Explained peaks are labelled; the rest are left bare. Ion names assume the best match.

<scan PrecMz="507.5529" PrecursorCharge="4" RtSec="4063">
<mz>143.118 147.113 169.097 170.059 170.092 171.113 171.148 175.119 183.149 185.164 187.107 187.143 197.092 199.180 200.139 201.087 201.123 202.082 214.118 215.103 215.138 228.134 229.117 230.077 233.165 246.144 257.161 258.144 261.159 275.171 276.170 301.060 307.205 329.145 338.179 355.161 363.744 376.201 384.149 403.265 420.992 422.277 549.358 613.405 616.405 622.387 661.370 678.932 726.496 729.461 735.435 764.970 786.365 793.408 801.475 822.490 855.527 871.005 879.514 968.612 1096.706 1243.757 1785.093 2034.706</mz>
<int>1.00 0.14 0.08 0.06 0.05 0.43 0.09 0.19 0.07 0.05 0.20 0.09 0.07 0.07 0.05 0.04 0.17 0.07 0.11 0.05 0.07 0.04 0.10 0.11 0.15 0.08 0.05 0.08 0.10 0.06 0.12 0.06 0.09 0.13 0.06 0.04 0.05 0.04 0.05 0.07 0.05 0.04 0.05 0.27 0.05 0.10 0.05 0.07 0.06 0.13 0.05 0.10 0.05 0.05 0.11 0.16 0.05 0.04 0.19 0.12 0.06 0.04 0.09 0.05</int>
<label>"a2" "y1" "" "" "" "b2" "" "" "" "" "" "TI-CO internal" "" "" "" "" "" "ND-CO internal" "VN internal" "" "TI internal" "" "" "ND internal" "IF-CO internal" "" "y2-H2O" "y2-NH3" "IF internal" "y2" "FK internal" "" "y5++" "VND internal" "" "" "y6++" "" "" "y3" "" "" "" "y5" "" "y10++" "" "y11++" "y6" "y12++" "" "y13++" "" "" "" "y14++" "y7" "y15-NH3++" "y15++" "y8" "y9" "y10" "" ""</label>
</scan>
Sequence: AVVNDATIFKLELPLKQK
Est. probability: 0.99
Lower-ranked matches: none
Share of listed intensity explained: 65%
Cleavages seen: 15 of 17
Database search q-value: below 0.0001
Protein match: Cullin-5 (CUL5, Q93034)
Taxon: Homo sapiens
Observed mass: 2026.182 Da
Stretches of unproven order: A1-V2, P14-L15

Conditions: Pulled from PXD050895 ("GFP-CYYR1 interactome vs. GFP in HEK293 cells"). The sample comes from Homo sapiens. Sample details: strain: HEK293; material: cell lysate; extract: GFP-Trap affinity pull-down. Digestion of the proteins employed trypsin. Run on Q Exactive HF-X, fragmented with HCD.